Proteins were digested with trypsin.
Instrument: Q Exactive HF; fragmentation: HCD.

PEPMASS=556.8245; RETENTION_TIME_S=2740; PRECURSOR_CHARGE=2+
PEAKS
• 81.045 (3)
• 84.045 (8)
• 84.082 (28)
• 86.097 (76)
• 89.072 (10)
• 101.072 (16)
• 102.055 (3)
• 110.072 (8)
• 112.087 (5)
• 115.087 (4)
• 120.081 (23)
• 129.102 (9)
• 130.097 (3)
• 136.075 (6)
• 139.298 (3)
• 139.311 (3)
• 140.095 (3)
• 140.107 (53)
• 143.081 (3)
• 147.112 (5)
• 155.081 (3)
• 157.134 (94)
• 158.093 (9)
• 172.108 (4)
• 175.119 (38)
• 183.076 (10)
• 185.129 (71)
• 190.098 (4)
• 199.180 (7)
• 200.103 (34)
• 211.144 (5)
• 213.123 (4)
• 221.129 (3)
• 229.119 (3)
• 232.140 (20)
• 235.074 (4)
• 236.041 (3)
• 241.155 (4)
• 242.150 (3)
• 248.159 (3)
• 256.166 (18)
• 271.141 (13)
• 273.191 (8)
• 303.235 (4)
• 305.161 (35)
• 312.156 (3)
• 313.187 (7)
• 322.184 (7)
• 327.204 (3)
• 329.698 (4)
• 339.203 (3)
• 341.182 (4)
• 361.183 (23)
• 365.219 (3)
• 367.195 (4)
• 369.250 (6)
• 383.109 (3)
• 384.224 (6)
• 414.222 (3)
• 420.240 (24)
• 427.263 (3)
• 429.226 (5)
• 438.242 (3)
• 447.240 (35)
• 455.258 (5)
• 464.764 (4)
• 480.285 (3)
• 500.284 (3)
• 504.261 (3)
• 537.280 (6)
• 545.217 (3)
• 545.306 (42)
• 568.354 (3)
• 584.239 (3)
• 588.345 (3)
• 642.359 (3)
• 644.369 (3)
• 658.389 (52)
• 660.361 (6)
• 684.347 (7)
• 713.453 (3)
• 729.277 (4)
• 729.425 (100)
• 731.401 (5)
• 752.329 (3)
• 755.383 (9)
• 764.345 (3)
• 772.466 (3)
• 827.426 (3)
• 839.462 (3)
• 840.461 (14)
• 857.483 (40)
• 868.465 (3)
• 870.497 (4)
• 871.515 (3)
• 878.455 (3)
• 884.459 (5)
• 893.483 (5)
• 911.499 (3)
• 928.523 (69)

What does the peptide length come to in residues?
It contains 10 residues.

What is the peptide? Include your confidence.
ALAQALK[+56.0262]EGR
Confidence in the match: probable, 90%

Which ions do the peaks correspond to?
m/z 175.12: y(1)
m/z 232.14: y(2)
m/z 361.18: y(3)
m/z 545.31: y(4)
m/z 658.39: y(5)
m/z 329.70: y(5)²⁺
m/z 729.43: y(6)
m/z 365.22: y(6)²⁺
m/z 857.48: y(7)
m/z 928.52: y(8)
m/z 464.76: y(8)²⁺
m/z 185.13: b(2)
m/z 256.17: b(3)
m/z 384.22: b(4)
m/z 455.26: b(5)
m/z 158.09: y(1)-NH3
m/z 840.46: y(7)-NH3
m/z 420.24: y(7)-H2O²⁺
m/z 911.50: y(8)-NH3
m/z 367.20: b(4)-NH3
m/z 157.13: a(2)
m/z 172.11: internal AQ-CO
m/z 200.10: internal AQ
m/z 271.14: internal AQA
m/z 313.19: internal LAQ
m/z 369.25: internal ALK[+56.0262]
m/z 84.05: imm. E-H2O
m/z 86.10: imm. L/I
m/z 101.07: imm. Q
m/z 102.06: imm. E
m/z 112.09: imm. R-NH3